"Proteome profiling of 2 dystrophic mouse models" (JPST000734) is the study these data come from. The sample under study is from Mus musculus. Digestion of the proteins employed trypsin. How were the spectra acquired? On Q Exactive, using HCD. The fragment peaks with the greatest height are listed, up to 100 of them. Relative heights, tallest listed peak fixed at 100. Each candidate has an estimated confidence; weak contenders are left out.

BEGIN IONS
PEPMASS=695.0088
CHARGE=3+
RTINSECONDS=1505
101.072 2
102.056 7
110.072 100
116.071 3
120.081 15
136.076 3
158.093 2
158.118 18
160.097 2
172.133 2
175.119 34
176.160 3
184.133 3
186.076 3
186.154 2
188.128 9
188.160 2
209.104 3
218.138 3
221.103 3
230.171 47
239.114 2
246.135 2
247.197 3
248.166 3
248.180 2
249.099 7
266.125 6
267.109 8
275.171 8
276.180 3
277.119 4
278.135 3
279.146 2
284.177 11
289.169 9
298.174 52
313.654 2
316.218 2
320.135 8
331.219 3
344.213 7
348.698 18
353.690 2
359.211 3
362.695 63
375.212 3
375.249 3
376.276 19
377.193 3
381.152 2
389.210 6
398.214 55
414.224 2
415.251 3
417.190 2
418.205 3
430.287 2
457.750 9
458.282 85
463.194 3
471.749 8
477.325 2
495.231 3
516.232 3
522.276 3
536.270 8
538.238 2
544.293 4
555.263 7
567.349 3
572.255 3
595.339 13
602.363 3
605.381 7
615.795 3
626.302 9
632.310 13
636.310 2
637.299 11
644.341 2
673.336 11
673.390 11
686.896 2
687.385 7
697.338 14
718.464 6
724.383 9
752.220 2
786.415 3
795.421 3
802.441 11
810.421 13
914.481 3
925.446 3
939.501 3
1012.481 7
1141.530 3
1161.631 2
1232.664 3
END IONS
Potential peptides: {"[TMT6plex]-K[Succinyl]HEAFESDLAAHQDR": 0.90}
PTMs: a TMT 6/10/11-plex tag on the N-terminus and succinylation on K1 | Calculated monoisotopic mass: 2081.9969 Da | Share of listed intensity explained: 69% | Backbone bonds with an ion: 13 of 14 | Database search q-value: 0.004 | Residues the ladder does not order: Q13-D14
Fragment ions: [(175.119, "y1"), (418.205, "y3"), (555.263, "y4"), (278.135, "y4²⁺"), (626.302, "y5"), (313.654, "y5²⁺"), (697.338, "y6"), (810.421, "y7"), (925.446, "y8"), (1012.481, "y9"), (1141.530, "y10"), (458.282, "b1"), (595.339, "b2"), (298.174, "b2²⁺"), (724.383, "b3"), (362.695, "b3²⁺"), (795.421, "b4"), (398.214, "b4²⁺"), (471.749, "b5²⁺"), (536.270, "b6²⁺"), (637.299, "b8²⁺"), (158.093, "y1-NH3"), (538.238, "y4-NH3"), (289.169, "b2-H2O²⁺"), (353.690, "b3-H2O²⁺"), (389.210, "b4-H2O²⁺"), (430.287, "a1"), (567.349, "a2"), (209.104, "internal-AH"), (239.114, "internal-HE-CO"), (249.099, "internal-HE-H2O"), (266.125, "internal-HQ"), (267.109, "internal-HE"), (277.119, "internal-FE"), (381.152, "internal-HQD"), (101.072, "Imm-Q"), (102.056, "Imm-E"), (110.072, "Imm-H"), (120.081, "Imm-F"), (230.171, "whole tag")]